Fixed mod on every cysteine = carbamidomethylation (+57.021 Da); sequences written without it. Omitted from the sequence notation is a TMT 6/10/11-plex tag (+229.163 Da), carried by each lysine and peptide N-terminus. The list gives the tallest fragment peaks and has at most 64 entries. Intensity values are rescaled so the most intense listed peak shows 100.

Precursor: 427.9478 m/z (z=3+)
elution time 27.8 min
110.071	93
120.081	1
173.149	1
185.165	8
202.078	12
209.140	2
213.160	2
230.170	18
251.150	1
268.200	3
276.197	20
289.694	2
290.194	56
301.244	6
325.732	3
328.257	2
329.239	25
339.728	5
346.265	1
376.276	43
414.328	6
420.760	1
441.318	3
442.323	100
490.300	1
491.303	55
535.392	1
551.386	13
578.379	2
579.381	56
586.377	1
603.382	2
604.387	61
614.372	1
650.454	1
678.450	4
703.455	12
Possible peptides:
  VLHVIDK | 0.99
Modifications: only the fixed ones; Molecular formula: C54[13C]8H106N12[15N]2O14; Monoisotopic mass: 1280.8222 Da; Error: -0.5 ppm; Backbone bonds with an ion: 6 of 6; Neutral mass: 1280.822 Da; Order not shown by the fragments: none
Fragment assignments:
* 442.323 = b2
* 110.071 = imm H
* 604.387 = y3
* 290.194 = b3(2+)
* 579.381 = b3
* 491.303 = y2
* 376.276 = y1
* 329.239 = b1
* 230.170 = intact tag
* 551.386 = a3
* 703.455 = y4
* 185.165 = VI-CO internal
* 301.244 = a1
* 414.328 = a2
* 339.728 = b4(2+)
* 678.450 = b4
* 213.160 = VI internal
* 586.377 = y3-H2O
* 650.454 = a4
* 420.760 = y5(2+)
* 251.150 = LH internal

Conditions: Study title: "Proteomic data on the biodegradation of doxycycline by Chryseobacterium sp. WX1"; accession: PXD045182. The sample was sourced from Chryseobacterium sp. P567. The sample: strain: WX1; material: cells; time: 24 h; medium: doxycycline degradation medium. Cleaved with trypsin. Instrument used: Orbitrap Exploris 480. Fragmentation used: HCD.